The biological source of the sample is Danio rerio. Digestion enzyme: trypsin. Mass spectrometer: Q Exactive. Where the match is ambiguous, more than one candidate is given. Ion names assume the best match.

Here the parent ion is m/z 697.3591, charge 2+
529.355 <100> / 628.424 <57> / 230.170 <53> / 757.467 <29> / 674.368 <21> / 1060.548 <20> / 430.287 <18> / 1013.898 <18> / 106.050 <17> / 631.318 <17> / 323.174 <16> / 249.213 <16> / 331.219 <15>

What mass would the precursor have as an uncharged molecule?
1392.704 Da, i.e. (m/z − 1.00728) × 2.

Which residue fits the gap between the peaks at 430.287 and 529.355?
The gap amounts to 99.068; the matching residue is valine (V) at residue mass 99.068.

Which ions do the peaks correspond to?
{"106.050": "y1", "230.170": "whole tag", "331.219": "b1", "430.287": "b2", "529.355": "b3", "628.424": "b4", "757.467": "b5", "1060.548": "b8"}

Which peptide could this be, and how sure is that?
(+229.16)-TVVVEMGDVES
Posterior probability: 90%

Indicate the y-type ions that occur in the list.
y1.

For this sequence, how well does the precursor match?
Calc. m/z 697.3577, error +1.9 ppm.

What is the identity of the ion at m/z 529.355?
m/z 529.355 is assigned as b3, that is, the first 3 residues (TVV), charge 1+.

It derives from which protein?
4-trimethylaminobutyraldehyde dehydrogenase A (aldh9a1a, Q7ZVB2), residues 496 to 506; the same sequence is also encoded elsewhere (other genes: 1).